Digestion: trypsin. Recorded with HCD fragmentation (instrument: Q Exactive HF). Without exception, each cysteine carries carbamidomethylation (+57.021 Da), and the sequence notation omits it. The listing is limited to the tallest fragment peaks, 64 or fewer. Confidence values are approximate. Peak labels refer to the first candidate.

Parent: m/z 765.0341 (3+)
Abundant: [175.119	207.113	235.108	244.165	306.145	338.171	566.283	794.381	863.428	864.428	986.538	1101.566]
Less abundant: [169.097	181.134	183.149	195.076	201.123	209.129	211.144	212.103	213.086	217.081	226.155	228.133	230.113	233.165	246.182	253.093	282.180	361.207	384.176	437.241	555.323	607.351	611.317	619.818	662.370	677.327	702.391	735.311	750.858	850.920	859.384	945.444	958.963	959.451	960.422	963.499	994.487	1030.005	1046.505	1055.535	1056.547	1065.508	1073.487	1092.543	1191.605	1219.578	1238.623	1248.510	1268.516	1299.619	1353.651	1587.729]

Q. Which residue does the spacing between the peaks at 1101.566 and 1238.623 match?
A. The peaks are 137.057 apart, matching histidine (H) with residue mass 137.059.

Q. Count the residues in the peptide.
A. 21 residues.

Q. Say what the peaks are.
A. 175.119: y1, 702.391: y6, 986.538: y9, 1101.566: y10, 1238.623: y11, 619.818: y11 2+, 1353.651: y12, 677.327: y12 2+, 750.858: y13 2+, 1587.729: y14, 794.381: y14 2+, 850.920: y15 2+, 958.963: y17 2+, 994.487: y18 2+, 1030.005: y19 2+, 1065.508: y20 2+, 235.108: b2, 306.145: b3, 207.113: a2, 201.123: int LS, 212.103: int AAS-H2O, 217.081: int SE, 228.133: int NL, 230.113: int AAS, 253.093: int DH

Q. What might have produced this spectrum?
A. YAAASELSFDHN(deam)GNLNTNVVR, probability 0.99

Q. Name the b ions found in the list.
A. b2 and b3.

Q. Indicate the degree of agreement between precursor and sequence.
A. Against the calculated m/z of 765.0330, the error is +1.5 ppm.

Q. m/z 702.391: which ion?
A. m/z 702.391 is y6: the last 6 residues (NTNVVR), charge 1+.